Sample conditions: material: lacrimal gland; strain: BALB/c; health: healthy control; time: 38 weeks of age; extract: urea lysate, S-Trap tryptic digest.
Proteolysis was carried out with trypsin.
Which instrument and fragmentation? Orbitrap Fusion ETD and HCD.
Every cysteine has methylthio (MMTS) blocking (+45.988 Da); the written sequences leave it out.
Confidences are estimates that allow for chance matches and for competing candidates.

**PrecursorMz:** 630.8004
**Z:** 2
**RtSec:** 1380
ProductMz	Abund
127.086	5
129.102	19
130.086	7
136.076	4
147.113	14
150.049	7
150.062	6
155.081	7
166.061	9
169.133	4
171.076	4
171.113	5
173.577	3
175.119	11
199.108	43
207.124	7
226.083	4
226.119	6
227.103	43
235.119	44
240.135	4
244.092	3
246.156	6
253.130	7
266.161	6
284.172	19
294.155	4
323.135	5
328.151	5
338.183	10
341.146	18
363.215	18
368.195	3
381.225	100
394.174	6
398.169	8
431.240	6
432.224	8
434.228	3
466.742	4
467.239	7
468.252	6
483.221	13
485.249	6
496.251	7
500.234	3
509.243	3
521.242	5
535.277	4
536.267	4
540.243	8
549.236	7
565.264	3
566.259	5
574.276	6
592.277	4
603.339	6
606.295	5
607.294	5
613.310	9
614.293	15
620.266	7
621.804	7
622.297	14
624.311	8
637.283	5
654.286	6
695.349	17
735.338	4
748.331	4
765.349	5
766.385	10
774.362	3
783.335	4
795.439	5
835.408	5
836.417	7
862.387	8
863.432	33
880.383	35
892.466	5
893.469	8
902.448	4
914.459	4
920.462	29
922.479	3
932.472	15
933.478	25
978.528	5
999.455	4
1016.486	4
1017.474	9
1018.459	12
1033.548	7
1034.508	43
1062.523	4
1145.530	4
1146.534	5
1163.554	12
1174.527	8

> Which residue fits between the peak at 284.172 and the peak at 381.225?
Subtraction gives 97.053, which matches the residue mass of proline (P) (97.053).

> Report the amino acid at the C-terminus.
The residue is lysine (K).

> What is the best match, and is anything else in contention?
PENGPAAQDPHK - 99%

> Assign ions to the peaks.
mz,ion
127.086,internal GP-CO
129.102,y1-H2O+
130.086,y1-NH3+
147.113,y1+
155.081,internal GP
199.108,a2+
207.124,internal PH-CO
226.083,internal EN-H2O
226.119,internal GPA
227.103,b2+
235.119,internal PH
240.135,internal PAA
244.092,internal EN
266.161,y2-H2O+
284.172,y2+
323.135,b3-H2O+
341.146,b3+
363.215,y3-H2O+
368.195,internal PAAQ
381.225,y3+
398.169,b4+
432.224,y8++
483.221,internal PAAQD
496.251,y4+
509.243,y10-NH3++
549.236,b6-NH3+
566.259,b6+
606.295,y5-H2O+
620.266,b7-NH3+
621.804,prec-H2O++
622.297,prec-NH3++
624.311,y5+
695.349,y6+
748.331,b8-NH3+
765.349,b8+
766.385,y7+
863.432,y8+
880.383,b9+
902.448,y9-H2O+
920.462,y9+
1016.486,y10-H2O+
1017.474,y10-NH3+
1034.508,y10+
1145.530,y11-H2O+
1146.534,y11-H2O+ M+1
1163.554,y11+

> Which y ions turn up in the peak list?
y1, y2, y3, y4, y5, y6, y7, y8, y9, y10 and y11.

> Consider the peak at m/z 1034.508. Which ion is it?
The m/z 1034.508 peak is y10+, meaning the last 10 residues (NGPAAQDPHK), charge 1+.

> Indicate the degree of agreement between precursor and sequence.
Using the theoretical m/z of 630.8020, one obtains an error of -2.5 ppm.